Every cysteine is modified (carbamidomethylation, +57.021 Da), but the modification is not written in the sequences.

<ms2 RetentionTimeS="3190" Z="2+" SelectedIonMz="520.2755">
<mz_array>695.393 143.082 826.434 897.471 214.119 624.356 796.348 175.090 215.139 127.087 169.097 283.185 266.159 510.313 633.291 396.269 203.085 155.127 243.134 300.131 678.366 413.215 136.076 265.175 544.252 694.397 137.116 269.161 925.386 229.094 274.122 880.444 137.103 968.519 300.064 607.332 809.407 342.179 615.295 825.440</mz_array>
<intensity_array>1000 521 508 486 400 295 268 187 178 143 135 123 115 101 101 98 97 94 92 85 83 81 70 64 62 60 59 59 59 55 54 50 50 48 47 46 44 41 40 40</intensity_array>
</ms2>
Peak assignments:
y(1)-H2O	137.116
b(2)	143.082
y(1)	155.127
int(AM-CO)	175.090
int(AM)	203.085
b(3)	214.119
int(NN)	229.094
y(2)-H2O	265.175
y(2)-NH3	266.159
int(AAM)	274.122
y(2)	283.185
int(ANN)	300.131
int(NNL)	342.179
y(3)	396.269
int(ANNL)	413.215
y(4)	510.313
y(5)-NH3	607.332
y(5)	624.356
y(6)-NH3	678.366
y(6)	695.393
y(7)-NH3	809.407
y(7)	826.434
y(8)-NH3	880.444
y(8)	897.471
Matches: {"AAAMANNLQK(+8)": "99%"}
Chemical formula: C36[13C]6H74N12[15N]2O14S
Monoisotopic mass: 1038.5372 Da
Bonds covered: 8 of 9
Species: Homo sapiens
Order not shown by the fragments: none

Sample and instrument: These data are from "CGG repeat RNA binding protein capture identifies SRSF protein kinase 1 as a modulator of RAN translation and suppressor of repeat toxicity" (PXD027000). Organism of origin: Homo sapiens. Proteins were subjected to digestion with trypsin. Spectra were acquired by HCD fragmentation; the instrument was Orbitrap Fusion.